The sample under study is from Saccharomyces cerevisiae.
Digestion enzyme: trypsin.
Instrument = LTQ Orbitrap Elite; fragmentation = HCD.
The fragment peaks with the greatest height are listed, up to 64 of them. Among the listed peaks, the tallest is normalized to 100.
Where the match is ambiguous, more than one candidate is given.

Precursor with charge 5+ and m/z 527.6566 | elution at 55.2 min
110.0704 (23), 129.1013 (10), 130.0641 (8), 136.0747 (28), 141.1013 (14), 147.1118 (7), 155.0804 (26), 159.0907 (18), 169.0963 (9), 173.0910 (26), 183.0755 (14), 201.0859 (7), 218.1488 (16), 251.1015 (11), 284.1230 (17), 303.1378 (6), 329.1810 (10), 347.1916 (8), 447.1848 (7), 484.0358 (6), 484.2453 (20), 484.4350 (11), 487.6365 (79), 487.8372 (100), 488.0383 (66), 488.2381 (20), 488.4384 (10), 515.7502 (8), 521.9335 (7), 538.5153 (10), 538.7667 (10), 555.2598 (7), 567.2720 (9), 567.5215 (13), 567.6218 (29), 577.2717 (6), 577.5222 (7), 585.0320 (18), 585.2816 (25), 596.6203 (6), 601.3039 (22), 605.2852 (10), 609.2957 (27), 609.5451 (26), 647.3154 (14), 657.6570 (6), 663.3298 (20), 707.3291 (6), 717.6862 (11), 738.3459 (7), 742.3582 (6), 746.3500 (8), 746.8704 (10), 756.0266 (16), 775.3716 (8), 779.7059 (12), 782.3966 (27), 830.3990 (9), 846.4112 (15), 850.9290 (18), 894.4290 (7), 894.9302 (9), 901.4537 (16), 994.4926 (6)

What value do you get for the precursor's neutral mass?
That works out to 2633.247 Da: (m/z − 1.00728) × 5.

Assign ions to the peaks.
110.0704 [imm. H], 129.1013 [y(1)-H2O], 136.0747 [imm. Y], 147.1118 [y(1)], 159.0907 [imm. W], 173.0910 [a(2)], 183.0755 [b(2)-H2O], 201.0859 [b(2)], 218.1488 [y(2)], 284.1230 [PAD internal], 329.1810 [y(3)-H2O], 347.1916 [y(3)], 447.1848 [PADY internal], 484.2453 [y(4)], 487.6365 [y(20)^5], 487.8372 [y(20)^5+i], 488.0383 [y(20)^5+2i], 488.2381 [y(20)^5+3i], 521.9335 [y(13)^3], 567.6218 [y(14)^3], 601.3039 [y(15)^3], 647.3154 [y(5)], 663.3298 [y(16)^3], 717.6862 [y(17)^3], 746.8704 [y(12)^2], 756.0266 [y(18)^3], 775.3716 [y(6)], 779.7059 [y(19)^3], 782.3966 [y(13)^2], 846.4112 [y(7)], 850.9290 [y(14)^2], 894.9302 [b(15)^2], 901.4537 [y(15)^2], 994.4926 [y(16)^2]

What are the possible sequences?
EAPADYWTHAYRDVLAQYHEAK
Estimated confidence: 99%
Other possibilities: none